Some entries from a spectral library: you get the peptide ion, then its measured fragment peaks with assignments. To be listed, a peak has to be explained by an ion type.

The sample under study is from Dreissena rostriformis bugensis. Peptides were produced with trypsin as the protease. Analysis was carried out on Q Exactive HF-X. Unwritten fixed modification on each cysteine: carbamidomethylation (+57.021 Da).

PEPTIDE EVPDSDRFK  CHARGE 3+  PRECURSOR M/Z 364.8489
112.088;5% = Imm-R-NH3, 120.081;100% = Imm-F
129.102;32% = y1-H2O, 130.087;9% = y1-NH3
147.113;10% = y1, 185.092;15% = int(PD-CO)
201.124;40% = a2, 211.109;5% = b2-H2O
213.087;12% = int(PD), 288.812;16% = y7+++
326.674;10% = y5++, 384.188;17% = y6++
432.714;23% = y7++, 450.284;9% = y3
565.311;7% = y4, 652.340;31% = y5
749.354;9% = y6-H2O, 750.345;7% = y6-NH3
767.368;48% = y6
Reliability: 99%

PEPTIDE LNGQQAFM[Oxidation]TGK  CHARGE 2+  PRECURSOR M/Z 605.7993
101.072;34% = Imm-Q, 120.081;56% = Imm-F
129.103;100% = y1-H2O, 147.113;37% = y1
204.135;38% = y2, 211.107;36% = b2-NH3
228.135;58% = b2, 285.156;52% = b3
305.182;66% = y3, 452.218;48% = y4
535.290;29% = y5-CH4SO, 670.323;87% = y6
734.384;29% = y7-CH4SO, 781.357;44% = y7-NH3
798.382;52% = y7, 919.468;43% = y9-CH4SO
983.460;47% = y9
Reliability: 99%

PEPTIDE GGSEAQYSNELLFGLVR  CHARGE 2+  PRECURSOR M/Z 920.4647
120.081;21% = Imm-F, 136.076;25% = Imm-Y
175.119;29% = y1, 199.181;35% = int(LL-CO)
200.103;15% = int(AQ), 202.082;14% = b3
227.175;18% = int(LL), 274.187;13% = y2
313.114;33% = b4-H2O, 331.124;13% = b4
384.151;29% = b5-H2O, 402.164;18% = b5
444.292;45% = y4, 591.360;47% = y5
704.444;35% = y6, 817.532;27% = y7
946.575;21% = y8, 1060.614;35% = y9
1147.646;100% = y10, 1293.691;14% = y11-NH3
1310.709;100% = y11, 1438.763;28% = y12
Reliability: 99%

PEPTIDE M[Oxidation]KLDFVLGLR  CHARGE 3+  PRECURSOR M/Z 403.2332
120.081;50% = Imm-F, 143.118;23% = int(LG-CO)
158.091;15% = y1-NH3, 171.112;7% = int(LG)
175.119;43% = y1, 271.176;9% = y2-NH3
276.136;9% = b2, 288.201;12% = y2
328.198;9% = y3-NH3, 345.224;66% = y3
389.218;6% = b3, 441.282;9% = y4-NH3
458.308;100% = y4, 504.247;6% = b4
557.377;6% = y5, 651.319;24% = b5
Reliability: 99%

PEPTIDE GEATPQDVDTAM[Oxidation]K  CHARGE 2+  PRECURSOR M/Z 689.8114
102.055;14% = Imm-E, 129.102;100% = y1-H2O
130.086;14% = y1-NH3, 145.097;19% = int(AT-CO)
147.113;23% = y1, 155.081;18% = int(AT-H2O)
159.077;25% = a2, 173.092;38% = int(AT)
187.071;92% = b2, 226.119;30% = int(PQ)
258.109;55% = b3, 341.146;39% = b4-H2O
359.155;28% = b4, 402.234;13% = y4-CH4SO
440.216;13% = int(PQDV), 466.233;22% = y4
478.739;28% = y9-CH4SO++, 510.737;72% = y9++
555.237;17% = int(PQDVD), 581.263;19% = y5
680.332;20% = y6, 731.355;18% = y7-CH4SO
795.353;29% = y7, 956.468;79% = y9-CH4SO
1020.465;83% = y9
Reliability: 99%